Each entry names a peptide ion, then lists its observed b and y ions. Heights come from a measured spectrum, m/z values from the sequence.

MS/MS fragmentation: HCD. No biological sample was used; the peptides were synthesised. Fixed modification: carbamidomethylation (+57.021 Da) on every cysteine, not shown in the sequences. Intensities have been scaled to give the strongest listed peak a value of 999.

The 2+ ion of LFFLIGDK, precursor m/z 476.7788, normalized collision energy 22
147.113	18	y1
261.160	366	b2
319.161	65	y3
346.703	31	y6++
408.228	70	b3
420.237	46	y7++
432.245	83	y4
521.312	39	b4
545.329	147	y5
692.398	999	y6
839.466	189	y7

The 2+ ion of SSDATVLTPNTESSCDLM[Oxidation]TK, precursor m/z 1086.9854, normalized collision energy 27
290.098	30	b3
361.135	30	b4
395.196	32	y3
462.183	106	b5
561.251	138	b6
674.336	91	b7
699.797	72	y12++
750.321	45	y13++
775.383	109	b8
870.370	29	y7
957.402	84	y8
1087.527	682	b11
1187.492	33	y10
1301.535	34	y11
1398.588	999	y12
1499.635	440	y13
1612.719	257	y14
1711.788	40	y15

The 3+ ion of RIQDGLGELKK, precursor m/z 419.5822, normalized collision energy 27
147.113	69	y1
194.650	18	y3++
199.629	30	b3++
257.143	152	b4++
259.171	12	y4++
270.192	146	b2
275.208	86	y2
285.653	125	b5++
287.682	252	y5++
342.195	10	b6++
344.224	76	y6++
370.706	11	b7++
372.734	121	y7++
388.292	144	y3
398.251	128	b3
430.248	16	y8++
435.227	4	b8++
494.277	1	y9++
513.278	230	b4
517.334	77	y4
550.819	1	y10++
555.817	12	b10++
570.299	999	b5
574.356	854	y5
683.383	89	b6
687.440	64	y6
740.405	33	b7
744.461	35	y7
859.488	28	y8
869.448	31	b8
982.532	21	b9

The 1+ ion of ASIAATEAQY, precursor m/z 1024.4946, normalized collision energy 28
159.076	22	b2
182.081	18	y1
272.160	414	b3
310.140	614	y2
343.198	999	b4
381.177	362	y3
414.235	720	b5
510.219	135	y4
515.282	374	b6
611.267	327	y5
644.325	571	b7
682.304	145	y6
715.362	465	b8
753.341	95	y7
843.421	213	b9
866.425	26	y8

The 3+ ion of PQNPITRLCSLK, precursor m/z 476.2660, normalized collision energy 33
147.113	420	y1
226.119	575	b2
260.197	98	y2
340.162	234	b3
347.229	70	y3
404.227	17	b7++
437.214	40	b4
439.250	43	y7++
460.769	20	b8++
495.792	57	y8++
507.260	60	y4
540.785	65	b9++
544.318	999	y9++
550.298	7	b5
584.301	88	b10++
601.340	881	y10++
620.344	51	y5
640.843	7	b11++
665.369	360	y11++
776.445	43	y6
807.447	20	b7
877.492	177	y7
920.531	7	b8
990.576	76	y8
1087.629	222	y9
1167.594	44	b10
1201.672	11	y10